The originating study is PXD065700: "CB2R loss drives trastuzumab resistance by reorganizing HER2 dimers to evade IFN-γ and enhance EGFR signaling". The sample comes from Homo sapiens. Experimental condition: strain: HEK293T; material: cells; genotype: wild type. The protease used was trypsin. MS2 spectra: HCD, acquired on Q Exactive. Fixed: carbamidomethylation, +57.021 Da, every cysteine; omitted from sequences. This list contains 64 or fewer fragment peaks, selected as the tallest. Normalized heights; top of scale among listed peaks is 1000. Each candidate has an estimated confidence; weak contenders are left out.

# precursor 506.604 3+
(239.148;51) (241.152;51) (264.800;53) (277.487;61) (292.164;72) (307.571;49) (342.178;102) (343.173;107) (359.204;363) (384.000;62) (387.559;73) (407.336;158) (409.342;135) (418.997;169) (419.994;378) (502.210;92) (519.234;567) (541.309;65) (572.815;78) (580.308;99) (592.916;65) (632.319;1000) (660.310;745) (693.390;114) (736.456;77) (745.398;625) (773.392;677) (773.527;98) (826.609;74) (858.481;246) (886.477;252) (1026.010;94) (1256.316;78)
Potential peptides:
* REGPYGLIICPSR - firm
Mods: only the fixed ones; Calculated mass: 1516.7820 Da; Organism: Homo sapiens; Order not fixed by the main ion series: R1-G3, P4-G6, P11-R13
Marked peaks:
342.178  y3-NH3
343.173  b3
359.204  y3
502.210  y4-NH3
519.234  y4
632.319  y5
660.310  b6
745.398  y6
773.392  b7
858.481  y7
886.477  b8